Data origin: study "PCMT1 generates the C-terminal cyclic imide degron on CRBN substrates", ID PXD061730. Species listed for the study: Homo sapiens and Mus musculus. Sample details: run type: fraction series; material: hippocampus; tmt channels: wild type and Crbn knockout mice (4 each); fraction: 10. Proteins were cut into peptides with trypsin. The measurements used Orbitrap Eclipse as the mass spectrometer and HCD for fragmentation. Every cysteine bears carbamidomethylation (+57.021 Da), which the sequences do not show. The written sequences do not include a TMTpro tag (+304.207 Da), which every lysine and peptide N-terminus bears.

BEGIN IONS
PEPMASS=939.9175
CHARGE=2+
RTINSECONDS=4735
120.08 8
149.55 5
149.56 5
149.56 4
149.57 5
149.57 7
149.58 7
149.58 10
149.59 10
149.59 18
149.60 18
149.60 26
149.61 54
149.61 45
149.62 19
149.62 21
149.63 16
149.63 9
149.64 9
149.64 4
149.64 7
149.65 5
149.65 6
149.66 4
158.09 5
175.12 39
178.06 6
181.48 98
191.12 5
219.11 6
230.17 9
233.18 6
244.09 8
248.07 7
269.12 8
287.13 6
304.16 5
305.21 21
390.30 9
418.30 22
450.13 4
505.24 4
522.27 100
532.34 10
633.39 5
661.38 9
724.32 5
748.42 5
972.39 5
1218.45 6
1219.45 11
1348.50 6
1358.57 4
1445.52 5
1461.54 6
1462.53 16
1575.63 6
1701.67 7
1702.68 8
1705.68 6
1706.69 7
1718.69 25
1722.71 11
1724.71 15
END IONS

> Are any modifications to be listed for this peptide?
No, none to report.

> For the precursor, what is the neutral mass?
1877.820 Da; that is (m/z − 1.00728) times 2.

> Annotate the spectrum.
120.08: imm. F
158.09: y1-NH3
175.12: y1
287.13: y2-NH3
304.16: y2
305.21: tag ion
390.30: a1
418.30: b1
450.13: internal-CSSD
505.24: y4-NH3
522.27: y4
532.34: b2
633.39: a3
661.38: b3
724.32: y6
748.42: b4
1218.45: y10
1461.54: y12

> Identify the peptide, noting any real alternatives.
LNESCCSSDAFER
Posterior probability: 99%
Runners-up: none in contention

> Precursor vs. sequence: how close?
Calculated m/z 939.9177 implies an error of -0.2 ppm.